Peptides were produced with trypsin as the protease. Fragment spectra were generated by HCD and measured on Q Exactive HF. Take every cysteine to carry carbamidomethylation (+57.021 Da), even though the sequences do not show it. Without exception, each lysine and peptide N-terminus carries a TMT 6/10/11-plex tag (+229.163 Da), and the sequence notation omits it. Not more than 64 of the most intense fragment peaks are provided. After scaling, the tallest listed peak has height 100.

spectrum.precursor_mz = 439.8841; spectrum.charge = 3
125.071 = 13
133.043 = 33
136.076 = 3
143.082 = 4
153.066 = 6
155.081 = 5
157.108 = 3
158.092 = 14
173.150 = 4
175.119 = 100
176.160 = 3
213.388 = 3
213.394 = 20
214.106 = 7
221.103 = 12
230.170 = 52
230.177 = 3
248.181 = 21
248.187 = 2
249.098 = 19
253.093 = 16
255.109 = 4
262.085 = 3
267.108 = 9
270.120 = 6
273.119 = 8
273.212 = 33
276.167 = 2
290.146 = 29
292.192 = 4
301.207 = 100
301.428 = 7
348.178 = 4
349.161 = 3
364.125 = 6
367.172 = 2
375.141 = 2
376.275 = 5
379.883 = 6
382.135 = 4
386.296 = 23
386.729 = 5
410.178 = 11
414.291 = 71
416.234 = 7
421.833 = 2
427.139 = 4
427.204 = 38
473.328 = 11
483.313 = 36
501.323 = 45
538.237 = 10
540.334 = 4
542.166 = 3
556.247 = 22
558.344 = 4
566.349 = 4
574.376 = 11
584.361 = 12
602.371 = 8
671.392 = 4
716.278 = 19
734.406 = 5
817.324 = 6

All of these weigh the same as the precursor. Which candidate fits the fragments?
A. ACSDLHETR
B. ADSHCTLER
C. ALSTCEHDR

C

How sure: very high
Fragment ions:
mz,ion
175.119,y1 +R
290.146,y2 +D
427.204,y3 +H
214.106,y3++
556.247,y4 +E
716.278,y5 +C
817.324,y6 +T
301.207,b1 +A
414.291,b2 +L
501.323,b3 +S
602.371,b4 +T
157.108,y1-H2O
158.092,y1-NH3
273.119,y2-NH3
410.178,y3-NH3
538.237,y4-H2O
483.313,b3-H2O
584.361,b4-H2O
273.212,a1
386.296,a2
473.328,a3
574.376,a4
249.098,internal EH-H2O
253.093,internal HD
262.085,internal TC
267.108,internal EH
364.125,internal EHD-H2O
382.135,internal EHD
427.139,internal CEH
542.166,internal CEHD
133.043,imm C(cam)
230.170,tag ion